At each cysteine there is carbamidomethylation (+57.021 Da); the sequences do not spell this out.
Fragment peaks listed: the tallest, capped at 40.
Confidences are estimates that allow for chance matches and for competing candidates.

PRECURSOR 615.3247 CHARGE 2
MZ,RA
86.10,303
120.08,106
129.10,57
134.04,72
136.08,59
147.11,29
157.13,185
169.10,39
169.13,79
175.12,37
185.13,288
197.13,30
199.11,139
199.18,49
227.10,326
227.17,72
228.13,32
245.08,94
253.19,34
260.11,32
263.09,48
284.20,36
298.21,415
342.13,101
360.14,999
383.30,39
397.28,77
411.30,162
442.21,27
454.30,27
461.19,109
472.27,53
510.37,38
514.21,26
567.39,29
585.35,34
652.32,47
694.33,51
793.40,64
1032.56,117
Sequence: AILLVGMATPED, almost certain, 99%
Mods: none
Chemical formula: C54H92N12O18S
Precursor mass error: -2.0 ppm
Bond coverage: 9 of 11
Precursor neutral mass: 1228.635 Da
Assignments: {"Imm-L/I": 86.10, "y(1)": 134.04, "a(2)": 157.13, "b(2)": 185.13, "internal TP": 199.11, "internal IL-CO": 199.18, "internal PE": 227.10, "internal IL": 227.17, "y(2)-H2O": 245.08, "internal GMA": 260.11, "y(2)": 263.09, "b(3)": 298.21, "y(3)-H2O": 342.13, "y(3)": 360.14, "a(4)": 383.30, "b(4)": 411.30, "y(4)": 461.19, "b(5)": 510.37, "y(5)-H2O": 514.21, "b(6)": 567.39}

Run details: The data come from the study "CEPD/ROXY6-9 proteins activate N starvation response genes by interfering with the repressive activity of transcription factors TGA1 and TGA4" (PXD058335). Sample from Arabidopsis thaliana. Conditions of this sample: strain: Col-0; material: root; treatment: biotin 150 µM, 1 h; extract: streptavidin pull-down of biotinylated proteins. enzyme=trypsin. The spectra were recorded on Q Exactive HF. Processing: isotope clusters collapsed and converted to charge 1; other peaks left as measured.